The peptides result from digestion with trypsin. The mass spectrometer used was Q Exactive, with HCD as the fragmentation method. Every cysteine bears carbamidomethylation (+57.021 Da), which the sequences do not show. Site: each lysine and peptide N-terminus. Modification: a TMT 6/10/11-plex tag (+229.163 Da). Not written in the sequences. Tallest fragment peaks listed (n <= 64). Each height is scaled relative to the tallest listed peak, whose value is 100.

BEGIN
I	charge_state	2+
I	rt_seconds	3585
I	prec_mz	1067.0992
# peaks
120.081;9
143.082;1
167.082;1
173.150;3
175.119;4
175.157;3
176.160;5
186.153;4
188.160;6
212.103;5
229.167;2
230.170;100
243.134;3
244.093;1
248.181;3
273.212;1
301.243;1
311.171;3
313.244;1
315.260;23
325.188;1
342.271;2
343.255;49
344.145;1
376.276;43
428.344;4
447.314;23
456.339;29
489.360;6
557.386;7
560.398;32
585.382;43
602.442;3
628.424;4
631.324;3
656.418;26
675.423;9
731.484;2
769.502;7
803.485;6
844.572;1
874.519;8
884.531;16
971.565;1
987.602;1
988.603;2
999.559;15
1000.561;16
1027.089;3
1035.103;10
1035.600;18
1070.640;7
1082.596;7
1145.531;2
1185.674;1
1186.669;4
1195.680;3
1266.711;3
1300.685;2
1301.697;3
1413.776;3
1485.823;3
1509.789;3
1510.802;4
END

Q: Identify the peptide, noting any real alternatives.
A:
1) LLEALDDM[+15.9949]LAQDIAK, 0.99

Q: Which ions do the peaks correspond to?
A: 230.170 intact tag; 243.134 int LE; 244.093 int QD; 315.260 a1; 343.255 b1; 344.145 int LDD; 376.276 y1; 428.344 a2; 447.314 y2; 456.339 b2; 557.386 a3; 560.398 y3; 585.382 b3; 628.424 a4; 656.418 b4; 675.423 y4; 769.502 b5; 803.485 y5; 874.519 y6; 884.531 b6; 971.565 a7; 987.602 y7; 999.559 b7; 1000.561 b7 13C; 1035.103 precursor-CH4SO^2; 1035.600 precursor-CH4SO^2 13C; 1070.640 y8-CH4SO; 1082.596 b8-CH4SO; 1185.674 y9-CH4SO; 1195.680 b9-CH4SO; 1266.711 b10-CH4SO; 1413.776 y11-CH4SO
Looks chimeric with: DATNVGDEGGFAPNILENNEALELLK (3+), giving 489.360 y2; 602.442 y3; 631.324 b4; 731.484 y4; 844.572 y5; 1145.531 b10